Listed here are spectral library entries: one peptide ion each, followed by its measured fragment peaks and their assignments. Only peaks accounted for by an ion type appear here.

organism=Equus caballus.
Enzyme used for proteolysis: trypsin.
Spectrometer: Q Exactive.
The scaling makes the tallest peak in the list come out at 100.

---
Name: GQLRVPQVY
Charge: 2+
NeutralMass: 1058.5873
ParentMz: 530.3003
mz_values: [101.071, 112.087, 136.075, 158.092, 169.060, 182.081, 186.087, 281.149, 325.186, 326.200, 381.716, 390.228, 438.244, 455.271, 526.344, 554.340, 751.454, 779.450, 874.512]
intensity_values: [15, 12, 88, 12, 25, 69, 45, 20, 9, 15, 9, 13, 11, 45, 26, 35, 80, 100, 13]
label: ["Q immonium", "R-NH3 immonium", "Y immonium", "a2", "b2-NH3", "y1", "b2", "y2", "internal VPQ", "b6 2+", "b7-NH3 2+", "b7 2+", "b4-NH3", "b4", "a5", "b5", "a7", "b7", "y7"]
Assignment confidence: 99%